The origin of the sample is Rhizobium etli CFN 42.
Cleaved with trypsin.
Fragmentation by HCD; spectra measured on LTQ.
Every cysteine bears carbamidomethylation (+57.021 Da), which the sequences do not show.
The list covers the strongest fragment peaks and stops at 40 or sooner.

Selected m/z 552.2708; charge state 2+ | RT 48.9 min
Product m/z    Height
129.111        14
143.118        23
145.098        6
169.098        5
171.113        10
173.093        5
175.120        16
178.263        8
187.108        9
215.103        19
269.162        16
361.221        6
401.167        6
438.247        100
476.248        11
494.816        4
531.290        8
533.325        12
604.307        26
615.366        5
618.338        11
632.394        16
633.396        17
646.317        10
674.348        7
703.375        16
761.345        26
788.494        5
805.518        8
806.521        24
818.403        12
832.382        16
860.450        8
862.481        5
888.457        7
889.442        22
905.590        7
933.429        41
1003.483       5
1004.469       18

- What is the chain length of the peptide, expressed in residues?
  10 amino acid residues.

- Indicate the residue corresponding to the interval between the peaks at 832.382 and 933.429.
  The observed gap, 101.047, agrees with the residue mass of threonine (T), 101.048.

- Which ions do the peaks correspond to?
  143.118: a2
171.113: b2
175.120: y1
531.290: y4
646.317: y5
761.345: y6
832.382: y7
933.429: y8

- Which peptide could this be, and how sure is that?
  1. AVTADDLQDR: 99%

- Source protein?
  Phospho-2-dehydro-3-deoxyheptonate aldolase (aroF, Q2K7N1), residues 410 to 419.

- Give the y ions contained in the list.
  y1, y4, y5, y6, y7 and y8.

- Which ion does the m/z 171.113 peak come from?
  Peak m/z 171.113 -> b2: the first 2 residues (AV), charge 1+.